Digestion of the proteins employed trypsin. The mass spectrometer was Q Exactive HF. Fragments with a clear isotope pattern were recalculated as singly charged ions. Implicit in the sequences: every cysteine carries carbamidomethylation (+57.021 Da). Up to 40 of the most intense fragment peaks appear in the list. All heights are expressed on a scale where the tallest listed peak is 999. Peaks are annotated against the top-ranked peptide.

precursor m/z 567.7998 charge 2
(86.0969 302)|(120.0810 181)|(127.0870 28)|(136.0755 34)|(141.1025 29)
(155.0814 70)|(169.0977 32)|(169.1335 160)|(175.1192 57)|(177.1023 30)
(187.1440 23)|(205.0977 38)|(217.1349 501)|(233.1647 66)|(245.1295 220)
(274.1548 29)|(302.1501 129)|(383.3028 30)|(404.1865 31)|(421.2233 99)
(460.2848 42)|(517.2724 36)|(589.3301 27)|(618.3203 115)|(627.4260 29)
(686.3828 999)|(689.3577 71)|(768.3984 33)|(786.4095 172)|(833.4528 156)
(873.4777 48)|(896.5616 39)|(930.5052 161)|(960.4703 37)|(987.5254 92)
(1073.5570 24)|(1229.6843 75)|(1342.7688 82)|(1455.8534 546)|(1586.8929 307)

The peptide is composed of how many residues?
Number of residues: 10.

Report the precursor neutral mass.
Multiplying (m/z − 1.00728) by 2 gives a neutral mass of 1133.585 Da.

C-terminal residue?
R (arginine).

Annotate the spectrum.
120.08: imm F; 175.12: y1; 177.10: a2; 205.10: b2; 274.15: a3; 302.15: b3; 460.28: y4; 589.33: y5; 686.38: y6; 833.45: y7; 930.51: y8; 987.53: y9

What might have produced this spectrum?
FGPFPESVVR
Estimated confidence: 0.99